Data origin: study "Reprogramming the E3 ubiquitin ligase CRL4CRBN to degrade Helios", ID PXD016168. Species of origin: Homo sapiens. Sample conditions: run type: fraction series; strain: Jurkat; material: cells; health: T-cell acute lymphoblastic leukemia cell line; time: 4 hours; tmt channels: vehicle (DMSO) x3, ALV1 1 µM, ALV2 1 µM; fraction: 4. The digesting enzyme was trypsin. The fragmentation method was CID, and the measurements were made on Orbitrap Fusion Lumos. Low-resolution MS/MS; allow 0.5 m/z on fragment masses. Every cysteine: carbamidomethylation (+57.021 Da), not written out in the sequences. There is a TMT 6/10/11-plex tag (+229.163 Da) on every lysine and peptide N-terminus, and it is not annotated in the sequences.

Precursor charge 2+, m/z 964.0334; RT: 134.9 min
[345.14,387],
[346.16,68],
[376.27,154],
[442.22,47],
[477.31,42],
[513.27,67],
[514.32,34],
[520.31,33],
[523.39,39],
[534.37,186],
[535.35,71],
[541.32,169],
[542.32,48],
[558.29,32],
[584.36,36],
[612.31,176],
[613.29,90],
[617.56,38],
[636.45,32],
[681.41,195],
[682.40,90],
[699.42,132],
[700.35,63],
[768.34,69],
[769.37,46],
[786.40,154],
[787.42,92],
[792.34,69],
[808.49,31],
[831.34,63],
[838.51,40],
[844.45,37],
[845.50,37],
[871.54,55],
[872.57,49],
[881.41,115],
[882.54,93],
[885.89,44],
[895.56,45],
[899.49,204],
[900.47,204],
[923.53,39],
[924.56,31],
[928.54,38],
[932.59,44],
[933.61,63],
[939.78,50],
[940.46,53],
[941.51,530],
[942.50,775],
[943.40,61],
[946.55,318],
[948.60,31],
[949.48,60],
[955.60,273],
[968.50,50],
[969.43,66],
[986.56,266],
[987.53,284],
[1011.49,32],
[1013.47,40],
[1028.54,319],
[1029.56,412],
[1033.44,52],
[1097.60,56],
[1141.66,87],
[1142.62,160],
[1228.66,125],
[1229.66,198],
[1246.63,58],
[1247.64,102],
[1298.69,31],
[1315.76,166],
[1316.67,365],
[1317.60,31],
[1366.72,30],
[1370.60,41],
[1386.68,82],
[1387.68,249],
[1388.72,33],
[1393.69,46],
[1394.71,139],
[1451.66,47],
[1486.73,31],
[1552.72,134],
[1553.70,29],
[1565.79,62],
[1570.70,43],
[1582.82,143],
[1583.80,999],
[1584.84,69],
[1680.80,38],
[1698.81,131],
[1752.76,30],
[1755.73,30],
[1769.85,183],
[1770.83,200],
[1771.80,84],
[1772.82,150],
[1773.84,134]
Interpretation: DPVASSLSPYFGTK
Match probability: 99%
Next best: none in contention
Chemical formula: C83[13C]8H141N17[15N]2O26 | Intensity explained: 39% | Bonds covered: 13 of 13 | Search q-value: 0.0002 | Source protein: Multiple inositol polyphosphate phosphatase 1 (MINPP1, Q9UNW1) | Location: 37-50 | Measured neutral mass: 1926.052 Da
Peak identities: {"b1+": 345.14, "y1+": 376.27, "b2+": 442.22, "y2+": 477.31, "a3+": 513.27, "b3-H2O+": 523.39, "y3+": 534.37, "y3+ M+1": 535.35, "b3+": 541.32, "b3+ M+1": 542.32, "a4+": 584.36, "b4+": 612.31, "b4+ M+1": 613.29, "y4+ or b5-H2O+": 681.41, "b5+": 699.42, "b5+ M+1": 700.35, "b6-H2O+": 768.34, "b6+": 786.40, "b6+ M+1": 787.42, "y5+": 844.45, "a7+": 871.54, "b7-H2O+": 881.41, "b7+": 899.49, "y6-H2O+": 923.53, "y6+": 941.51, "b8-H2O+": 968.50, "b8+": 986.56, "y7-NH3+": 1011.49, "y7+": 1028.54, "y8+": 1141.66, "y9+": 1228.66, "b10+": 1246.63, "y10-NH3+": 1298.69, "y10+": 1315.76, "y11+": 1386.68, "b11+": 1393.69, "y13-NH3+": 1565.79, "y13+": 1582.82}